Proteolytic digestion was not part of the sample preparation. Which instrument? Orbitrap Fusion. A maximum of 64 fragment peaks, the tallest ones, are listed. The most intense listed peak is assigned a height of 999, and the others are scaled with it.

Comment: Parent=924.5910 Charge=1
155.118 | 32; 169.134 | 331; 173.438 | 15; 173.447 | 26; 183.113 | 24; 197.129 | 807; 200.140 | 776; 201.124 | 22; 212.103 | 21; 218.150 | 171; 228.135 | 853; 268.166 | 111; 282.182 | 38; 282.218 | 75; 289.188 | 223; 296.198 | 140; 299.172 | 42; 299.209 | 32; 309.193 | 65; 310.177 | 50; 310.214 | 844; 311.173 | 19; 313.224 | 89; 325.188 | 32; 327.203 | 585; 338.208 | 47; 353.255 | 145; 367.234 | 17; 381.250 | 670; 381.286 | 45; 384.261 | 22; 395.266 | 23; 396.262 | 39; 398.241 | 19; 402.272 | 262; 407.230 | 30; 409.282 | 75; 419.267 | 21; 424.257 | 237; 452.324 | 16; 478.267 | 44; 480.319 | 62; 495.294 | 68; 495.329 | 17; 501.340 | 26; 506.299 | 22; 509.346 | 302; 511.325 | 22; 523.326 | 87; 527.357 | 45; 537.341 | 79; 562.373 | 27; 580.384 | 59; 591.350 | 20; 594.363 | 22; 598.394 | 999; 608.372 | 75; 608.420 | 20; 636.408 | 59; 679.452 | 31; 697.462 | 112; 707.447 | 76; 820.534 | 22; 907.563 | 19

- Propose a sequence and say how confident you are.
  1) NIVPVIAKA: near certain

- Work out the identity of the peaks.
  y2 +KA at 218.150, y3 +A at 289.188, y4 +I at 402.272, y5 +V at 501.340, y6 +P at 598.394, y7 +V at 697.462, b2 +NI at 228.135, b3 +V at 327.203, b4 +P at 424.257, b5 +V at 523.326, b6 +I at 636.408, b7 +A at 707.447, y4-H2O at 384.261, b4-NH3 at 407.230, b5-NH3 at 506.299, a2 at 200.140, a3 at 299.209, a4 at 396.262, a5 at 495.329, a7 at 679.452, prec-NH3 at 907.563, int(VP-CO) at 169.134, int(VP) at 197.129, int(VPV) at 296.198, int(IVP) at 310.214, int(IAK) at 313.224, int(PVIA) at 381.250, int(IVPV) at 409.282, int(PVIAK) at 509.346